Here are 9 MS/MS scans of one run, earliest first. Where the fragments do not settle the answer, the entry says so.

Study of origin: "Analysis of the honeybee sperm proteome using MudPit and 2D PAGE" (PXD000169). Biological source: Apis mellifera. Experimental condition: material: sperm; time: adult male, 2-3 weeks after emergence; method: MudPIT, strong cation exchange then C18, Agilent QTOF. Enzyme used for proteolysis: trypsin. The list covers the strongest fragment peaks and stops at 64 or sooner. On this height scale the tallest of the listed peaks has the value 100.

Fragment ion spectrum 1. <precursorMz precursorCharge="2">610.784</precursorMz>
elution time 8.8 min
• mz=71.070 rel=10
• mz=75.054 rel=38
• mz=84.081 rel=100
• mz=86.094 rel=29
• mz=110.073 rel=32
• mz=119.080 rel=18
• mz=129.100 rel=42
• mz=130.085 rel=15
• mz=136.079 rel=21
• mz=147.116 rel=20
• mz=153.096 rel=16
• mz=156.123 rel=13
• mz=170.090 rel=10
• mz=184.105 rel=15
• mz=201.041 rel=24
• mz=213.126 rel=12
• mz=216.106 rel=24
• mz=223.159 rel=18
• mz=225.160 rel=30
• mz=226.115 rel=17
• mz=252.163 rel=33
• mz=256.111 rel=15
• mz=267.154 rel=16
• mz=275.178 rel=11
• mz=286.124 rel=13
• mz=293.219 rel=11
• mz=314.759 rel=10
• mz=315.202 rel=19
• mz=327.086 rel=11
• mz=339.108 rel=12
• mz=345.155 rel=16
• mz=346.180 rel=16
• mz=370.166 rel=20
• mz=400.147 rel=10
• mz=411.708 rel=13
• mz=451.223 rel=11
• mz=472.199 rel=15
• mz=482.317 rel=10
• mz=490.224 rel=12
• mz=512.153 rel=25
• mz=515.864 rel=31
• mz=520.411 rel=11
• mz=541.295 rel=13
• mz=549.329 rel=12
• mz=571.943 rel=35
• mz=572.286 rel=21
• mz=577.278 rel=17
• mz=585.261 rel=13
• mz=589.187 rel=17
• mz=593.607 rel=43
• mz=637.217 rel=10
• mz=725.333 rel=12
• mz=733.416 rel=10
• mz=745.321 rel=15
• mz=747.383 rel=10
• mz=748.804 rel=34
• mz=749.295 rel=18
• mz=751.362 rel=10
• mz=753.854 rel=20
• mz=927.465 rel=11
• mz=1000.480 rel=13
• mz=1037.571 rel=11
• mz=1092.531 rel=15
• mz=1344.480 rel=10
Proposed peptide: unidentified

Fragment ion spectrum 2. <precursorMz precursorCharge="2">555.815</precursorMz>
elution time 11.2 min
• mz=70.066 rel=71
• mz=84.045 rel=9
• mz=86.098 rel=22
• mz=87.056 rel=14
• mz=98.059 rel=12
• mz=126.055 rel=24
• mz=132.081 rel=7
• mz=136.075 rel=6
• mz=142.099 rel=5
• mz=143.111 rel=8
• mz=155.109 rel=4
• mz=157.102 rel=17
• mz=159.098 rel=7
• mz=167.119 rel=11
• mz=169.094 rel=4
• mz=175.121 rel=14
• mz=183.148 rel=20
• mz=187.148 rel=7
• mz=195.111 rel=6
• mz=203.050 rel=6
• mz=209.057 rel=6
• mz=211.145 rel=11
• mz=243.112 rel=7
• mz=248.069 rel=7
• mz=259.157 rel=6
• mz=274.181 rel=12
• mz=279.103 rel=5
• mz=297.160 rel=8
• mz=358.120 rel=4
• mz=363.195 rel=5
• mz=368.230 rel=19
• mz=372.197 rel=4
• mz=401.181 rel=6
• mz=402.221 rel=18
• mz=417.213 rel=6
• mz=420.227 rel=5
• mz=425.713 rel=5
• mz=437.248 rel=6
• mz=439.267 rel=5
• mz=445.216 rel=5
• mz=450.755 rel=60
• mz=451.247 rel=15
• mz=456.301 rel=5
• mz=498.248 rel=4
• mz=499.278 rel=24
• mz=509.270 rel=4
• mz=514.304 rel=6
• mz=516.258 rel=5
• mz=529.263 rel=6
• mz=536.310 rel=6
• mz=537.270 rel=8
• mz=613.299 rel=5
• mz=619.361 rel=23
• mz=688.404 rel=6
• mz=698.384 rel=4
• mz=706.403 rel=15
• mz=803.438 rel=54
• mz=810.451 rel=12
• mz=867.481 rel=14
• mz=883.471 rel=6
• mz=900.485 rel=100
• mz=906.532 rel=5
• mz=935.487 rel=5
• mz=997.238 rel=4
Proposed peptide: IPPPSYAPIR, probability 95%
Order taken from the database: A7-I9
Fragment annotation:
* 70.066 = immonium P
* 86.098 = immonium L/I
* 136.075 = immonium Y
* 167.119 = int(PP-CO)
* 169.094 = int(AP)
* 175.121 = y1+
* 183.148 = a2+
* 195.111 = int(PP)
* 211.145 = b2+
* 368.230 = y3-NH3+
* 402.221 = y7++
* 439.267 = y4-NH3+
* 445.216 = int(PPSY)
* 450.755 = y8++
* 456.301 = y4+
* 499.278 = y9++
* 613.299 = int(PPPSYA)
* 619.361 = y5+
* 688.404 = y6-H2O+
* 706.403 = y6+
* 803.438 = y7+
* 883.471 = y8-NH3+
* 900.485 = y8+

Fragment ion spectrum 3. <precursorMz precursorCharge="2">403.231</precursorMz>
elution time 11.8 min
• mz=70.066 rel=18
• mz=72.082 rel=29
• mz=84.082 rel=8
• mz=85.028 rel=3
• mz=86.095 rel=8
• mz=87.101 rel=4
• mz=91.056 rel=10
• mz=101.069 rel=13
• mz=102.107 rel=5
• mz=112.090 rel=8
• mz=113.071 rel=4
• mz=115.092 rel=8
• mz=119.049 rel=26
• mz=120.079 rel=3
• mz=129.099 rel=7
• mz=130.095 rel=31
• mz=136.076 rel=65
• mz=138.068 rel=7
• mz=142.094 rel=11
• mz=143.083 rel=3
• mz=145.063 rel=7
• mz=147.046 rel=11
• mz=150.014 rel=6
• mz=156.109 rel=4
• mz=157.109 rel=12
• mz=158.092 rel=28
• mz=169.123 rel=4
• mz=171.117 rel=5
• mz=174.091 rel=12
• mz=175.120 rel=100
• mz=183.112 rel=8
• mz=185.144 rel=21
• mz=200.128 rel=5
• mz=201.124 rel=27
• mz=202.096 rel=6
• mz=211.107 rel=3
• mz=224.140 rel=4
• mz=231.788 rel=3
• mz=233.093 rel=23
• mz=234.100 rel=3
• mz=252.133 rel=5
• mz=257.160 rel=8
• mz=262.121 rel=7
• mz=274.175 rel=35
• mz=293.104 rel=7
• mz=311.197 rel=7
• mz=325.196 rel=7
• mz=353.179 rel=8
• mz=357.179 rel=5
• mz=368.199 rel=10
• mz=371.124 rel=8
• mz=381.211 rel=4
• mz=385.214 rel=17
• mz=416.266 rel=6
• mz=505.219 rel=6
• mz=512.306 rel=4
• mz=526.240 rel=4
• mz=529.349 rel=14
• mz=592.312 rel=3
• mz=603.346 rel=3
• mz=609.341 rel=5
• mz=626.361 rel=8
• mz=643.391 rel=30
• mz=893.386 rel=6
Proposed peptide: no peptide assigned

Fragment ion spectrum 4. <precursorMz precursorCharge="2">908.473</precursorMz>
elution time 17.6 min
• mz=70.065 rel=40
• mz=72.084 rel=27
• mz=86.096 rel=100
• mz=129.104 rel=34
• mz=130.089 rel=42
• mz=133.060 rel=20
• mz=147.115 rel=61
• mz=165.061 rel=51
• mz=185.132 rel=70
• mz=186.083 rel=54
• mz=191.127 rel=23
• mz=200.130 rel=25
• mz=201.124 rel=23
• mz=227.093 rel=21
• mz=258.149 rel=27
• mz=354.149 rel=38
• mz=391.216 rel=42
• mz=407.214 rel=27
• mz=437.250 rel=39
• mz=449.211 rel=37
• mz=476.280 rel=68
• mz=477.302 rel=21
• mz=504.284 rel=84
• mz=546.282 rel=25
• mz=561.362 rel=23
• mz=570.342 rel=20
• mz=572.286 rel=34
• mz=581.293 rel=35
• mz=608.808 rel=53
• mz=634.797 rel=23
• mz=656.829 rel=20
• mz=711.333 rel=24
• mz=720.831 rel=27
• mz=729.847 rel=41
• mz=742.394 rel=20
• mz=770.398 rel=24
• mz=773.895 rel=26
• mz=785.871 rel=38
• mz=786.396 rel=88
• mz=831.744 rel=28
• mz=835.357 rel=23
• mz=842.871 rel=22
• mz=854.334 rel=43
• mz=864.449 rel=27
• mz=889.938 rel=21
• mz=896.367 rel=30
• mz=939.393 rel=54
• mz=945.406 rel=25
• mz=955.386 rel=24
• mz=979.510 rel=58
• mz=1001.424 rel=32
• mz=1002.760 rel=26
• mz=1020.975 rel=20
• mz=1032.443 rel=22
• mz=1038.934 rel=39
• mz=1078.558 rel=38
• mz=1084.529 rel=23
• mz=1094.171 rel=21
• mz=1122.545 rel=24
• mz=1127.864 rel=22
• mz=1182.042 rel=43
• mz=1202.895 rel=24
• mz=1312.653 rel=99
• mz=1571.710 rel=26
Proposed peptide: KFDIPHVDTSDTTLVK, probability 90%
Order taken from the database: K1-I4, P5-H6, T9-D11, T12-L14
Fragment annotation:
* 70.065 = immonium P
* 72.084 = immonium V
* 86.096 = immonium L/I
* 129.104 = y1-H2O+
* 130.089 = y1-NH3+
* 147.115 = y1+
* 449.211 = int(PHVD)
* 476.280 = a4+
* 504.284 = b4+
* 561.362 = y5+
* 656.829 = y12++
* 720.831 = b13-NH3++
* 785.871 = b14++
* 864.449 = y8+
* 979.510 = y9+
* 1078.558 = y10+
* 1122.545 = b10-H2O+
* 1312.653 = y12+

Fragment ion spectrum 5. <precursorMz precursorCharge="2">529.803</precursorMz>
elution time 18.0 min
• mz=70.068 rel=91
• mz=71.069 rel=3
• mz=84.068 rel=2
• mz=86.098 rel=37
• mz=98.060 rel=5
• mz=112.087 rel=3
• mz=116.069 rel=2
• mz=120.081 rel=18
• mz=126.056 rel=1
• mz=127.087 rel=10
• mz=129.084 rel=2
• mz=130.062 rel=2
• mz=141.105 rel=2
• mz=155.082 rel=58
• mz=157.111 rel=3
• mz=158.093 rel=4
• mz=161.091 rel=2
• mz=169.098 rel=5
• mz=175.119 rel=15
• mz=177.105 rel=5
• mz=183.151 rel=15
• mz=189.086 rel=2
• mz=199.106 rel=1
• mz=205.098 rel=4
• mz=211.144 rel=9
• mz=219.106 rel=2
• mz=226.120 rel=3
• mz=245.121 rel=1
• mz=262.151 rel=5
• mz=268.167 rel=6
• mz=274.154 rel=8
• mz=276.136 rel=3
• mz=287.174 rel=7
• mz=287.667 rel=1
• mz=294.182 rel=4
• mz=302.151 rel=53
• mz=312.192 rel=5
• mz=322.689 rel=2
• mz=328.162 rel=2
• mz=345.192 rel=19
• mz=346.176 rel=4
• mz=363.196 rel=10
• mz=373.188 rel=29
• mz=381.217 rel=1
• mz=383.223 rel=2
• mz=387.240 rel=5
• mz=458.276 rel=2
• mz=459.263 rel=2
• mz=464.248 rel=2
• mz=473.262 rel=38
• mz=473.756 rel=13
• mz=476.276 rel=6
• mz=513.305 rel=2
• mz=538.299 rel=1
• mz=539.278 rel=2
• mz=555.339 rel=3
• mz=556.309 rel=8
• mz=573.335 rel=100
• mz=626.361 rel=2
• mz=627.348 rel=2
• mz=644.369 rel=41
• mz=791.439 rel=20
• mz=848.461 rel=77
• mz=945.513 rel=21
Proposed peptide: unknown

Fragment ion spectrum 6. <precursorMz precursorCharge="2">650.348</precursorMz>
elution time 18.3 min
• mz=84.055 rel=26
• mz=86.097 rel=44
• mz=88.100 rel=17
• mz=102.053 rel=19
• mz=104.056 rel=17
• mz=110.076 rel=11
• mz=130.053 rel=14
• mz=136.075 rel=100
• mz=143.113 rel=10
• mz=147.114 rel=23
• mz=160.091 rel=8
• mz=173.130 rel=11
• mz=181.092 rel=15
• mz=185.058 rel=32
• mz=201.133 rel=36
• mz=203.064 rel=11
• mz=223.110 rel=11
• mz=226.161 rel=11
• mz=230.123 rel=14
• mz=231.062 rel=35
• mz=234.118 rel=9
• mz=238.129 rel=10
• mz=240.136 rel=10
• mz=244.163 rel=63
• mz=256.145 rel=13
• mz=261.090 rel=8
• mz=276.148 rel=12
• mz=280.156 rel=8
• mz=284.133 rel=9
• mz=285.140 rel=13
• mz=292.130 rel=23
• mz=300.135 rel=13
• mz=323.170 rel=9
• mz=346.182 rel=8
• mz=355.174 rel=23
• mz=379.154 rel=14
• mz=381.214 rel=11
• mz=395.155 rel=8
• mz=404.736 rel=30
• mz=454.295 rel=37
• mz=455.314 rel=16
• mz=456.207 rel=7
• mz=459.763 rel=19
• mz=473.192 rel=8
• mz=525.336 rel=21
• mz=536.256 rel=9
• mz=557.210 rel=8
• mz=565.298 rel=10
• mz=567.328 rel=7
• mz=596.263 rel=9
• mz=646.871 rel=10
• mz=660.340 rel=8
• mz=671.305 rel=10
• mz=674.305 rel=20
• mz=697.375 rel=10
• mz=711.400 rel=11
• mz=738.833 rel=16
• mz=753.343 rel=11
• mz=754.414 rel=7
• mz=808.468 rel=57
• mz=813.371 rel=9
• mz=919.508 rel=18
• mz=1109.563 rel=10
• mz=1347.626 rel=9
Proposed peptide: LSYQPWAPLPK, probability 85%; or something else, probability 15%
Order taken from the database: L1-Q4, P8-L9
Fragment annotation:
* 86.097 = immonium L/I
* 136.075 = immonium Y
* 147.114 = y1+
* 173.130 = a2+
* 244.163 = y2+
* 346.182 = b3-H2O+
* 355.174 = int(PWA)
* 379.154 = int(SYQ)
* 404.736 = y7++
* 454.295 = y4+
* 525.336 = y5+
* 711.400 = y6+
* 808.468 = y7+
* 919.508 = y8-NH3+

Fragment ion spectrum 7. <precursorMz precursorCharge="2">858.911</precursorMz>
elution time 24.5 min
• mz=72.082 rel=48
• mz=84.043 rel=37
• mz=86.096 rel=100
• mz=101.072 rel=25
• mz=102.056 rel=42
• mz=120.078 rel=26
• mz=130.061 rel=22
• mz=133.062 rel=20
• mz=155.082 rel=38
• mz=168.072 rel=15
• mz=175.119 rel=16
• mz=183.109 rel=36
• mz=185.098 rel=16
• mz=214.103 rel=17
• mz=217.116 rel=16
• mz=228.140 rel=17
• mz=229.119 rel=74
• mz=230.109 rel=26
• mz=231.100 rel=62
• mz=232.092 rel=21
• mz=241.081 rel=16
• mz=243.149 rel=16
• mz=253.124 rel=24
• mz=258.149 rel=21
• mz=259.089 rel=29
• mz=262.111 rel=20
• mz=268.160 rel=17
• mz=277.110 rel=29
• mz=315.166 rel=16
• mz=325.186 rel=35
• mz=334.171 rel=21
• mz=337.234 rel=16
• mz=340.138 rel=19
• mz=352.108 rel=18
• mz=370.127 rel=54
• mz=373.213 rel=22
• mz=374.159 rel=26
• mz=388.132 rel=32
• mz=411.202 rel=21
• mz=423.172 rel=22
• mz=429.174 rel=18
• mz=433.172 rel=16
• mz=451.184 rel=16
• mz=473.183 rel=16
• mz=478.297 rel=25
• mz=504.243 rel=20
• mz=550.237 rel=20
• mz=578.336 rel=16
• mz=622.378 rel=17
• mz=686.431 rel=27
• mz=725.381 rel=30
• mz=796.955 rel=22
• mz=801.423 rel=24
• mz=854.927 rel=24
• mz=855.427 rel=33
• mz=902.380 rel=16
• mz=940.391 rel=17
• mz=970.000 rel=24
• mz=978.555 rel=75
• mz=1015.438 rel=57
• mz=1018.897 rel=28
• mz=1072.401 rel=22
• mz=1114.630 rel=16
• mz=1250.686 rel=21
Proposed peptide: unassigned

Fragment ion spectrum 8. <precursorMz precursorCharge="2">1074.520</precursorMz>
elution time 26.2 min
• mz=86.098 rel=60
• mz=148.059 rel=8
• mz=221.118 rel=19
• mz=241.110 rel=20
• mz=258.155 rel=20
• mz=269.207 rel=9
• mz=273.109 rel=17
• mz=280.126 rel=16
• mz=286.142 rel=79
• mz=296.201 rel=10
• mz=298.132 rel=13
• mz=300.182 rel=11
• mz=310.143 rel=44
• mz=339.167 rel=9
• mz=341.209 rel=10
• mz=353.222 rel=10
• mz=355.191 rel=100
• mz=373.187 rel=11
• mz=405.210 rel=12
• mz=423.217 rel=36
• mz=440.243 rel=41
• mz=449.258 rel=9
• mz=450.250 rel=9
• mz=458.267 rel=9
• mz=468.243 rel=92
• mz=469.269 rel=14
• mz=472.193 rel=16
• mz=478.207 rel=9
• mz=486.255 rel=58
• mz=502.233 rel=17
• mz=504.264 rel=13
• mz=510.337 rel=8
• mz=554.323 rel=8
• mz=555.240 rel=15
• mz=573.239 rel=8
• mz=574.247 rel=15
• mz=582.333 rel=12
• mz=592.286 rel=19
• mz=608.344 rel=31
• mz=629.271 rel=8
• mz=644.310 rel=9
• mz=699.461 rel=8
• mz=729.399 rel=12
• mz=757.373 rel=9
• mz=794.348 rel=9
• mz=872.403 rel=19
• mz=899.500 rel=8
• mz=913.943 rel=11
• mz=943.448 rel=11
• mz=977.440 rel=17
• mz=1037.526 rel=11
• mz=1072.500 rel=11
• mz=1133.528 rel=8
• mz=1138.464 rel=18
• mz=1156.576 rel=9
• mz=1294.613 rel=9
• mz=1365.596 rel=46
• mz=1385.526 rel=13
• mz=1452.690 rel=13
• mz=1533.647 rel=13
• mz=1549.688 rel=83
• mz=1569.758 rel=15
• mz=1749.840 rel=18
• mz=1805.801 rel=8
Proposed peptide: DGIISIPSASTEALWESEDK, probability 90%
Order taken from the database: D1-I3, S10-E12, A13-E16, S17-K20
Fragment annotation:
* 86.098 = immonium L/I
* 258.155 = a3+
* 286.142 = b3+
* 458.267 = a5+
* 468.243 = b5-H2O+
* 478.207 = y4+
* 486.255 = b5+
* 977.440 = y8+
* 1294.613 = y11+
* 1365.596 = y12+
* 1452.690 = y13+
* 1549.688 = y14+
* 1749.840 = y16+

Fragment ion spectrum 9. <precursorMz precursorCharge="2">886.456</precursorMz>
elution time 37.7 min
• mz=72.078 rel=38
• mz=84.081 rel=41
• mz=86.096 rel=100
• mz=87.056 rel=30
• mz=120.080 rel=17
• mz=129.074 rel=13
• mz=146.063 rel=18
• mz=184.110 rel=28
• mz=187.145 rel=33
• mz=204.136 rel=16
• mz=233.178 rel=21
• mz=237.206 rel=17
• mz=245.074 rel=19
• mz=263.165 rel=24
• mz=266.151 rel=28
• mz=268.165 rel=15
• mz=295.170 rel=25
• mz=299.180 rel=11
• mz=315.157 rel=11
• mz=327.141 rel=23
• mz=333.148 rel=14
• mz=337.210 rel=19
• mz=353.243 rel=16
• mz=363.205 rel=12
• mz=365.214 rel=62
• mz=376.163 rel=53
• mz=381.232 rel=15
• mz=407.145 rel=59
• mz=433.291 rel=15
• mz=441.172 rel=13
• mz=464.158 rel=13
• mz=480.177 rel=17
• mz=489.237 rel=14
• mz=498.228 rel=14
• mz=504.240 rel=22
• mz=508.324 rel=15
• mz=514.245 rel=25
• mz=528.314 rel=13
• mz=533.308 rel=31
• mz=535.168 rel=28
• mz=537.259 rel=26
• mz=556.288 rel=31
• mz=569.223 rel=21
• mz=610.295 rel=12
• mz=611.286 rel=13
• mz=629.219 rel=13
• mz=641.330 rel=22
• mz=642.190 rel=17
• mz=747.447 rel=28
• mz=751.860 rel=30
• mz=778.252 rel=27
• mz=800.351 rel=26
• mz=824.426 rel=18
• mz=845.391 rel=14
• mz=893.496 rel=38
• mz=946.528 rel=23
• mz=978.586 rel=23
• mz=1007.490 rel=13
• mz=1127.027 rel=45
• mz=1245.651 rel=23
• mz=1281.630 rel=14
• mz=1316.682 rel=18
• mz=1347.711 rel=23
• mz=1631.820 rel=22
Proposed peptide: unknown